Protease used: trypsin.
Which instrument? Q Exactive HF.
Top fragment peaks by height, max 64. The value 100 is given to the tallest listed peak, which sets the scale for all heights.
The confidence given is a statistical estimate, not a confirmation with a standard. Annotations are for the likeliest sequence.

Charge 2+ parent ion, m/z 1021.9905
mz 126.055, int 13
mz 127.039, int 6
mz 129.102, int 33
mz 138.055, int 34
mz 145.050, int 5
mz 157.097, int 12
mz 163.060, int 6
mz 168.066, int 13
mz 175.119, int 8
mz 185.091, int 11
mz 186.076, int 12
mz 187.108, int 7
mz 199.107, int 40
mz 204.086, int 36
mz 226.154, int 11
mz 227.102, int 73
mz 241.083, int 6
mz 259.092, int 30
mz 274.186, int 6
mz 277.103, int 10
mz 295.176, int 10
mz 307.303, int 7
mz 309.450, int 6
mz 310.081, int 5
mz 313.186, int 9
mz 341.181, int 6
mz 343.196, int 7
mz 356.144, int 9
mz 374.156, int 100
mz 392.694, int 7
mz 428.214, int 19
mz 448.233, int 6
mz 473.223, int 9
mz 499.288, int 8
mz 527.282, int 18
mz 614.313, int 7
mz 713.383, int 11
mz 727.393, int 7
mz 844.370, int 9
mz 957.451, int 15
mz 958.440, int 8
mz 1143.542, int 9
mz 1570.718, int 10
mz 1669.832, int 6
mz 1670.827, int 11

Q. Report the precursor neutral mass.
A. 2041.966 Da, the result of (m/z minus 1.00728) times 2.

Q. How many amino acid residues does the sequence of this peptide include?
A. 19 residues.

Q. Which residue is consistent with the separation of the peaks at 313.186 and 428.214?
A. Observed difference: 115.028. Matching residue: aspartate (D). Residue mass: 115.027.

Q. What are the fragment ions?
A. y2 = 277.103; y3 = 374.156; y4 = 473.223; y9 = 958.440; b2 = 185.091; b3 = 313.186; b4 = 428.214; b5 = 527.282; b6 = 614.313; b8 = 844.370; b9 = 957.451; b16 = 1669.832; y2-H2O = 259.092; y3-H2O = 356.144; b3-H2O = 295.176; a2 = 157.097; a5 = 499.288; int. VS = 187.108; int. PE-CO = 199.107; int. PK = 226.154; int. PE = 227.102; int. PKD = 341.181; int. KDV = 343.196; b16 isotope = 1670.827

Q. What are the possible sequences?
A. SPKDVSDDIKAGEIDVPEE
Est. probability: 0.99